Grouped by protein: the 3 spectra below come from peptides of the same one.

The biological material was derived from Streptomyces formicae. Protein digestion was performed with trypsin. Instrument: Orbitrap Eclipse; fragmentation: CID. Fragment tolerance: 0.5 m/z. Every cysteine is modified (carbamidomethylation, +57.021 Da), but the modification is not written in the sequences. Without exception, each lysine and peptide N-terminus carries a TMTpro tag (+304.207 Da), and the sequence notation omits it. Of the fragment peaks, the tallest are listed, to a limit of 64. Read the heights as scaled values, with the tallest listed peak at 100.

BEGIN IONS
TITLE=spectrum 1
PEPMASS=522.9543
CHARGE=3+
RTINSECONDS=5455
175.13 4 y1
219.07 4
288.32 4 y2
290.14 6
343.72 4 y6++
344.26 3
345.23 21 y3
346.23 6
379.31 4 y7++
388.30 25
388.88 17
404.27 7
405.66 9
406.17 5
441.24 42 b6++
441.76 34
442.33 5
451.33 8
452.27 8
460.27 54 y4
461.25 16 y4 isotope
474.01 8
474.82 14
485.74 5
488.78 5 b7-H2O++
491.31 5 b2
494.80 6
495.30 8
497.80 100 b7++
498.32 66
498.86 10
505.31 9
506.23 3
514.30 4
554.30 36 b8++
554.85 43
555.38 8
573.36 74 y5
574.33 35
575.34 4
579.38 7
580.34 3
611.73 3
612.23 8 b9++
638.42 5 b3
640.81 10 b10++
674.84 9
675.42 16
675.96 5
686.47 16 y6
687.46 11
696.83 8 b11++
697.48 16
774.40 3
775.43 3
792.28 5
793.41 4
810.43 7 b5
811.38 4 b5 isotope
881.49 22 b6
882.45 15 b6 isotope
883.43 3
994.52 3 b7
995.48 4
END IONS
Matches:
  DAFGDALLDGLR: 0.99

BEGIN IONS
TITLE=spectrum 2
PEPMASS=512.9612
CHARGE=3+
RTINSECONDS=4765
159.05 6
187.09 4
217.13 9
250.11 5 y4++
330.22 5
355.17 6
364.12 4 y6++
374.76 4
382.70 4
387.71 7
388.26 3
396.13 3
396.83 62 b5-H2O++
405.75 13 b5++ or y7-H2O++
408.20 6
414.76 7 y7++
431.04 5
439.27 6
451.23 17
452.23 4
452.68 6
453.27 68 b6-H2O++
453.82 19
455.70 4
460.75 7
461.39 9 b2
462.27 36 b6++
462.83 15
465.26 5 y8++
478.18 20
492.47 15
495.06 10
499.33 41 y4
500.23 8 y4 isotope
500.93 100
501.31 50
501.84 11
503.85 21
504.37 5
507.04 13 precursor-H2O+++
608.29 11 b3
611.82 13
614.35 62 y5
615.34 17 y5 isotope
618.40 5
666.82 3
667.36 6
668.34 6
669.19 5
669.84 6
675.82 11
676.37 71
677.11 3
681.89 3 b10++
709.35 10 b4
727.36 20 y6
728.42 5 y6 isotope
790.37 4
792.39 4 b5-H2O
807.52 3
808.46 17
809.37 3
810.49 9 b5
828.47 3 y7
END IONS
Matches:
  GVFTTLDPNIR: 0.99

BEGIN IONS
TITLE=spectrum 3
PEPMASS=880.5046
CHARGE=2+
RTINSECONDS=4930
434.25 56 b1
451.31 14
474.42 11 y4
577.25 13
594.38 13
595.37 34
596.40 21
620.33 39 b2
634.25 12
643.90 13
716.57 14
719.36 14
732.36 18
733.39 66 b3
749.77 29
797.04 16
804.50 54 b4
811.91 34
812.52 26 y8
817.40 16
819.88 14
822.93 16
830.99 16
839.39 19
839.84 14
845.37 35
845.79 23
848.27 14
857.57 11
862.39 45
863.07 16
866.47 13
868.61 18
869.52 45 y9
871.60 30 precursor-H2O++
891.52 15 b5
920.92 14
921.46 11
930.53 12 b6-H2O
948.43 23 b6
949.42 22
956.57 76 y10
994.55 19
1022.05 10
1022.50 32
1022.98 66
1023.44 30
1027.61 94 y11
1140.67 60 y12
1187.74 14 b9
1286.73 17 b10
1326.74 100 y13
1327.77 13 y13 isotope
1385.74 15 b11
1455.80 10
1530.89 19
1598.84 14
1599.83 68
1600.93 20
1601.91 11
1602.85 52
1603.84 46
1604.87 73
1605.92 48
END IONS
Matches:
  EWLASGPAAVVVTR: 0.99

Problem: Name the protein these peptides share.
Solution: Fructokinase (KY5_1884, A0A291Q5M0).

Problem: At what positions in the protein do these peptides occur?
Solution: DAFGDALLDGLR (67-78), GVFTTLDPNIR (161-171), EWLASGPAAVVVTR (211-224).

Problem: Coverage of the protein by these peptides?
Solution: Of the 315 residues in the protein, the peptides cover 37, or 12%.